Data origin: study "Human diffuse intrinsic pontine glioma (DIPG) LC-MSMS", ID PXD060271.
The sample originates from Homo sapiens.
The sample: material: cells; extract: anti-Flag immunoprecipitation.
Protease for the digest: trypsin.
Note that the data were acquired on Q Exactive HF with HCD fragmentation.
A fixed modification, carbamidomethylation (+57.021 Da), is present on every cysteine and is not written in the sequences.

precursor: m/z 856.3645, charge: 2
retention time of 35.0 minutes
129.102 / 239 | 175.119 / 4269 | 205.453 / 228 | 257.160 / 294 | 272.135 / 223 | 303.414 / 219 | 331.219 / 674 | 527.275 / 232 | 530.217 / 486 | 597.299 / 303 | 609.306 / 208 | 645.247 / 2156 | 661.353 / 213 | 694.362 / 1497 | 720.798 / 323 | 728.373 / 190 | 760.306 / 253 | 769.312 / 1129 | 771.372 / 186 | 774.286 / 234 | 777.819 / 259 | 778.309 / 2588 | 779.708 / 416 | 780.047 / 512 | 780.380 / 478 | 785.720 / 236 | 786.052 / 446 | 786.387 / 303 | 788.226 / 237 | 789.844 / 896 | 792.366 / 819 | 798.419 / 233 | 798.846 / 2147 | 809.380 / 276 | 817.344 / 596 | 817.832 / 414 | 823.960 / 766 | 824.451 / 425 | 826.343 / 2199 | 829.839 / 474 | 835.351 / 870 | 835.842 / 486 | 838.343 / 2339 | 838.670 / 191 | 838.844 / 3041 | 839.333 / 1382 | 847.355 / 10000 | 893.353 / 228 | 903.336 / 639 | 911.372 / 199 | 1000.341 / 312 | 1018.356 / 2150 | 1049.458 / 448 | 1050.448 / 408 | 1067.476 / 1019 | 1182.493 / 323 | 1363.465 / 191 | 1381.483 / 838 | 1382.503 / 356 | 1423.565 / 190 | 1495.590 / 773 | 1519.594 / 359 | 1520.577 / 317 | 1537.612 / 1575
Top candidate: DREEDEEDAYERR
Estimated confidence: 99%
Modifications: none
Monoisotopic mass: 1710.7081 Da
Mass error: +3.7 ppm
Order not shown by the fragments: A9-E11
Fragment annotation:
p-18^2+	847.355
y1	175.119
b5	645.247
b8	1018.356
y12^2+	798.846
b12	1537.612
y5	694.362
b12^2+	769.312
y8	1067.476
y12-18^2+	789.844
b11	1381.483
y6-17	792.366
y2	331.219
b7	903.336
b4	530.217
y8-18	1049.458
y8-17	1050.448
b12-18	1519.594
y11^2+	720.798
y9	1182.493
b12-17	1520.577
b8-18	1000.341
y6	809.380
b12-18^2+	760.306
b6	774.286
b2	272.135
y11-17	1423.565